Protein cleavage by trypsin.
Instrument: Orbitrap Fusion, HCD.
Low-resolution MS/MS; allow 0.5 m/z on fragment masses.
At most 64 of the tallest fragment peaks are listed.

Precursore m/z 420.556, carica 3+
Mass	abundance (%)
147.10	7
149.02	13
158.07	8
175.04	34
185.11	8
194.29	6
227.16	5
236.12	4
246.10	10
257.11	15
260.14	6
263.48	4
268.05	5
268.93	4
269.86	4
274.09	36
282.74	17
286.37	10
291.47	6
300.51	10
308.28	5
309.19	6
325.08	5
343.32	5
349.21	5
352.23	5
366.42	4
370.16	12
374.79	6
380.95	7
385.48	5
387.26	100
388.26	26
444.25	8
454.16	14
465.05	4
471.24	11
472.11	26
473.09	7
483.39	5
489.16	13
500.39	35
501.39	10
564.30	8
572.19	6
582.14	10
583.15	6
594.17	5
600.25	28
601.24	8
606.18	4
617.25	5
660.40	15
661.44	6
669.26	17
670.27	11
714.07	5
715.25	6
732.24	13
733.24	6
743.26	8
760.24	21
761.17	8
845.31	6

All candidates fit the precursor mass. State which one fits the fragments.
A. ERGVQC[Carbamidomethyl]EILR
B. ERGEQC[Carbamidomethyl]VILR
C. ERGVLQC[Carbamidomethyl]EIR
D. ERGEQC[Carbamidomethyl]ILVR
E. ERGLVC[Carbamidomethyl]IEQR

D

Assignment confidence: 99%
Peak labels: 158.07 (y1-NH3+) | 175.04 (y1+) | 257.11 (y2-NH3+) | 274.09 (y2+) | 300.51 (b5++) | 370.16 (y3-NH3+) | 387.26 (y3+) | 388.26 (y3+ iso1) | 454.16 (b4-H2O+) | 472.11 (b4+) | 473.09 (b4+ iso1) | 500.39 (y4+) | 501.39 (y4+ iso1) | 600.25 (b5+) | 601.24 (b5+ iso1) | 660.40 (y5+) | 661.44 (y5+ iso1) | 743.26 (b6-NH3+) | 760.24 (b6+) | 761.17 (b6+ iso1)